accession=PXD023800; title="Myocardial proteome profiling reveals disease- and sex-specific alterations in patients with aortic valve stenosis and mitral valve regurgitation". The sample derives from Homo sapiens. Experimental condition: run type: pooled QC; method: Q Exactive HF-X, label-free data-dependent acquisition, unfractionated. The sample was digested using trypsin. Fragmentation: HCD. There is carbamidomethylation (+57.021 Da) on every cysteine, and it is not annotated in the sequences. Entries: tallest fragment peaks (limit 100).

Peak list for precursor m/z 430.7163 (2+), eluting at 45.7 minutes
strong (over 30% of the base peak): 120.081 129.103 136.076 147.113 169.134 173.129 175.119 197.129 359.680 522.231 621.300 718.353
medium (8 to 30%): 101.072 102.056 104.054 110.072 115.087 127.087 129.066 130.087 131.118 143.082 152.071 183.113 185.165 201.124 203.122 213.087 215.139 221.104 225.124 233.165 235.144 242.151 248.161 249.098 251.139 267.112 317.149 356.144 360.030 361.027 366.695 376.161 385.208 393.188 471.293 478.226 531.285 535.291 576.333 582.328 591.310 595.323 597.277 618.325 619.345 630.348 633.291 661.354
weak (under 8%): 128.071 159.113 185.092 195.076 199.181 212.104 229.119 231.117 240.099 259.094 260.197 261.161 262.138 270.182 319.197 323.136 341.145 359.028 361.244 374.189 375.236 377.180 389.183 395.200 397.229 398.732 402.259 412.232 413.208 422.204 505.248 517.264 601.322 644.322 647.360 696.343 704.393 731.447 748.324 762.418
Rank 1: AAPVEW[Dioxidation]R
Estimated probability: 90%
Competing matches: none in contention
Modified residues: dioxidation on W6
Intensity explained: 27%
Observed mass: 859.418 Da
Explained peaks:
- y1, 175.119
- y2, 393.188
- y3, 522.231
- y4, 621.300
- y5, 718.353
- y5(2+), 359.680
- y6(2+), 395.200
- b2, 143.082
- y2-NH3, 376.161
- a2, 115.087
- precursor-NH3(2+), 422.204
- imm(E), 102.056